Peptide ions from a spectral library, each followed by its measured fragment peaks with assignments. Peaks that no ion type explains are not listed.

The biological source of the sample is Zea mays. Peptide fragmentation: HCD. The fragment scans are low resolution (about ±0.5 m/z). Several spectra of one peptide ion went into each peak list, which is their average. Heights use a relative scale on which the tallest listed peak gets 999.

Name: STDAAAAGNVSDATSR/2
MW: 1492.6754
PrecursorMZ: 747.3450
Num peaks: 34
171.02 101 b2-18
175.13 103 y1
189.09 74 b2
286.01 222 b3-18
304.02 221 b3
347.08 60 a4
357.02 129 b4-18
363.04 75 y3
375.05 238 b4
428.09 188 b5-18
434.16 301 y4
435.21 62 y4 13C
446.09 132 b5
499.18 90 b6-18
517.14 105 b6
549.18 61 y5
588.17 61 b7
618.27 65 y6-18
636.23 314 y6
637.25 53 y6 13C
735.30 111 y7
736.40 57 y7 13C
849.44 166 y8
889.39 53 y9-17
906.36 999 y9
907.34 359 y9 13C
977.39 864 y10
978.38 337 y10 13C
1031.49 52 y11-17
1048.43 780 y11
1049.42 316 y11 13C
1119.47 315 y12
1120.45 174 y12 13C
1190.51 71 y13
How sure: very strong